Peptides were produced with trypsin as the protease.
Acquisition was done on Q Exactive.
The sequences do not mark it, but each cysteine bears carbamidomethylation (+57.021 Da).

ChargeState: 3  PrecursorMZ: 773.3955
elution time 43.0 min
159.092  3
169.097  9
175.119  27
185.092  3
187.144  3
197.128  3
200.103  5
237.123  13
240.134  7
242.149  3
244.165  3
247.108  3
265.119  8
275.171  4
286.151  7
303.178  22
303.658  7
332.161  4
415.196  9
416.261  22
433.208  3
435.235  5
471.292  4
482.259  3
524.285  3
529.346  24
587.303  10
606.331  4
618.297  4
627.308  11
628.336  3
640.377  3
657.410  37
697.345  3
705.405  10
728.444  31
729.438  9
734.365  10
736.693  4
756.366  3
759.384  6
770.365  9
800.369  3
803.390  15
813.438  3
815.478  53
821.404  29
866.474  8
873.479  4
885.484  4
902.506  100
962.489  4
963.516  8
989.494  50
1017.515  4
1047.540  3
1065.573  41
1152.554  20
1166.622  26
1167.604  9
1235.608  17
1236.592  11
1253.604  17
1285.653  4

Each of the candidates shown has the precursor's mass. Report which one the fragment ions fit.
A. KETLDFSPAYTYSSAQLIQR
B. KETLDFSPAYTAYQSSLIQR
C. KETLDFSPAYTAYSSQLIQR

The answer is A. Matched ions (b and y): 17 for A, 13 for B and 14 for C.

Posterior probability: 0.99
Ions assigned:
902.506  y(8)+
815.478  y(7)+
989.494  b(9)+
1065.573  y(9)+
657.410  y(5)+
728.444  y(6)+
821.404  b(7)+
175.119  y(1)+
1166.622  y(10)+
529.346  y(4)+
303.178  y(2)+
416.261  y(3)+
1152.554  b(10)+
1235.608  b(11)-H2O+
1253.604  b(11)+
803.390  b(7)-H2O+
237.123  internal-YT-CO
1236.592  b(11)-NH3+
627.308  b(11)++
734.365  b(6)+
587.303  b(5)+
169.097  internal-PA
265.119  internal-YT
240.134  b(2)-H2O+
286.151  y(2)-NH3+
200.103  internal-AQ
332.161  internal-FSP
618.297  b(11)-H2O++
885.484  y(8)-NH3+
433.208  internal-PAYT
524.285  y(9)-H2O++
247.108  internal-YT-H2O
242.149  internal-QL
185.092  internal-SP
640.377  y(5)-NH3+